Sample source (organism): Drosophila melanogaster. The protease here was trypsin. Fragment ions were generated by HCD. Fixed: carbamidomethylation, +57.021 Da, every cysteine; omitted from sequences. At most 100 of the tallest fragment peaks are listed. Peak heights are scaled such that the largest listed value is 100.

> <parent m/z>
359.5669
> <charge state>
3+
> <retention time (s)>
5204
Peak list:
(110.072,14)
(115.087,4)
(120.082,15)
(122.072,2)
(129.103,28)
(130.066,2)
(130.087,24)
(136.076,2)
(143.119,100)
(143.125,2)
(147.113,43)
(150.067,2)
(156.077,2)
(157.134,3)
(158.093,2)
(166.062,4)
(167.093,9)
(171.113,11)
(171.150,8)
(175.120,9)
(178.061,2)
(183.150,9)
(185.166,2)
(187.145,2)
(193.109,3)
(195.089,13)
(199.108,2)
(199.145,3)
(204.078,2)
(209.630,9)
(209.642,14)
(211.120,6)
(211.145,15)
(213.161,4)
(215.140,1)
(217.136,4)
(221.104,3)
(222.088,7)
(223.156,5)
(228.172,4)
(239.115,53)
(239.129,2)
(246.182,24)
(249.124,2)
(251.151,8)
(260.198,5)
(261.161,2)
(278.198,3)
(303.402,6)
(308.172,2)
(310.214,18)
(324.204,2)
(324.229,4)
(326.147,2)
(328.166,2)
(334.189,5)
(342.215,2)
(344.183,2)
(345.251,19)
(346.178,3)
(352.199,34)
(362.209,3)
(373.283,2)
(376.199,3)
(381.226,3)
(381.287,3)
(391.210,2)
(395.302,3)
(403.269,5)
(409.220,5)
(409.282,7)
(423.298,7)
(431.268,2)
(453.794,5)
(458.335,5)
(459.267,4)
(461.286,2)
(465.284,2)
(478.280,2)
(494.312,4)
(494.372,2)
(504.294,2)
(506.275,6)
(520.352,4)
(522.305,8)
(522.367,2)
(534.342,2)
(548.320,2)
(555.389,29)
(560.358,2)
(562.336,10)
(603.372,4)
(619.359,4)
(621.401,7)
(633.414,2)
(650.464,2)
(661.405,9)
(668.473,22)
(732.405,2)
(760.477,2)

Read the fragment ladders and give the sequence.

In neutral form, the 3+ precursor at m/z 359.5669 has a mass of 1075.679 Da.

Reading from the C-terminal end, the y series starts at water plus a proton (19.018):
y1 147.113: +128.095 = K
y2 246.182: +99.069 = V
y3 345.251: +99.069 = V
y4 458.335: +113.084 = L/I
y5 555.389: +97.054 = P
y6 668.473: +113.084 = L/I
End of the y ladder to MH+: 408.21 = a gap that this step does not resolve

b series, N-terminal end first, starting from the mass of a proton (1.007):
b2 171.113: +170.106 = maybe A + V, or G + L/I; order not shown
b4 409.220: +238.107 = maybe H + T; order not shown
b5 522.305: +113.085 = L/I
b6 619.359: +97.054 = P

Reading, N- to C-terminus: <170.106><238.107>LPLVVK (unresolved stretches are given as masses). I and L are not distinguished.

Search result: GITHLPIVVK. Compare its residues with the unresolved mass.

170.106: GI, 170.106 by calculation
238.107: TH, 238.107 by calculation
Total: 1075.675 Da calculated, 1075.679 Da from the precursor.

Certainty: 99%
Peak labels: a2+ = 143.119, int TH = 239.115, y1+ = 147.113, int ITH = 352.199, y5+ = 555.389, y1-H2O+ = 129.103, y1-NH3+ = 130.087, y2+ = 246.182, y6+ = 668.473, y3+ = 345.251, int PIV = 310.214, int LP = 211.145, immonium H = 110.072, b2+ = 171.113, int LP-CO = 183.150, b5+ = 522.305, int HL = 251.151, int VV-CO = 171.150, int LPIV = 423.298, int PIVV = 409.282, int TH-CO = 211.120, y8++ = 453.794, y4+ = 458.335, y7++ = 403.269, b4+ = 409.220, int HL-CO = 223.156, int ITH-H2O = 334.189, int IV = 213.161, b6+ = 619.359, a5+ = 494.312, int LPI = 324.229, y2-H2O+ = 228.172, int VV = 199.145, int TH-H2O = 221.104, a4+ = 381.226, y5++ = 278.198, b4-H2O+ = 391.210, b5-H2O+ = 504.294, int IT-CO = 187.145, int HLPI = 461.286, int ITHL = 465.284, int IV-CO = 185.166, int IT = 215.140